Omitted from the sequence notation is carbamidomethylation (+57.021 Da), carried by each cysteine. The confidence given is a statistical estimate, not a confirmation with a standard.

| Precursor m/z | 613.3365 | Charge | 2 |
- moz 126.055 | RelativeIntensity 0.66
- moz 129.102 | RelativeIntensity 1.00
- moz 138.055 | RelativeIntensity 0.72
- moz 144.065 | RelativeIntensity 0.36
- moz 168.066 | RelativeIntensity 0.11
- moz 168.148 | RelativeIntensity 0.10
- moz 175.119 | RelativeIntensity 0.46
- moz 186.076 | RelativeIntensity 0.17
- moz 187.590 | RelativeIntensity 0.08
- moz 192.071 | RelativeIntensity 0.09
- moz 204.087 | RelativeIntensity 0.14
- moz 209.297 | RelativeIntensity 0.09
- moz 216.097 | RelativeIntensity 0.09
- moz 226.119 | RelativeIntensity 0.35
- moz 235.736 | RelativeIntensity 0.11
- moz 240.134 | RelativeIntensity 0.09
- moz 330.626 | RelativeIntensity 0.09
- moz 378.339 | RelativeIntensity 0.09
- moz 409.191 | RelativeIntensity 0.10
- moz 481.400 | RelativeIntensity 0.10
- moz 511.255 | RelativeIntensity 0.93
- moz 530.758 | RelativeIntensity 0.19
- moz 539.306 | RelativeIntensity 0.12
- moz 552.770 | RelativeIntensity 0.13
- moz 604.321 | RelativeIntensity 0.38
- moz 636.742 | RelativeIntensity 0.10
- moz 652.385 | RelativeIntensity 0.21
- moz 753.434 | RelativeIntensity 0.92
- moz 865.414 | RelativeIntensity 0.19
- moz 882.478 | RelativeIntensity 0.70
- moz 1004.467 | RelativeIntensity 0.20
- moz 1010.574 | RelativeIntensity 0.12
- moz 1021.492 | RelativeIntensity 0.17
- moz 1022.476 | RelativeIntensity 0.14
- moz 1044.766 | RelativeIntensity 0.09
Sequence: TNKETIINHR
Reliability: 0.99
Mass error: +0.8 ppm
Cleavages seen: 6 of 9
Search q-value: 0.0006
Protein match: Low-density lipoprotein receptor-related protein 2 (LRP2, P98164)
Species: Homo sapiens
Precursor neutral mass: 1224.658 Da
Stretches of unproven order: T1-N2, I7-H9
Ion assignments: {"175.119": "y1", "539.306": "y4", "652.385": "y5", "753.434": "y6", "882.478": "y7", "1010.574": "y8", "216.097": "b2", "409.191": "y3-NH3"}

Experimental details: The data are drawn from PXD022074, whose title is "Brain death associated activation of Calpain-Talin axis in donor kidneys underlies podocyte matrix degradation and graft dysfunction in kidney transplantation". Source species: Homo sapiens. The sample: run type: fraction series; material: kidney cortex biopsy, pooled; fraction: gel slice 02. The proteins had been digested by trypsin. Instrument: Q Exactive HF.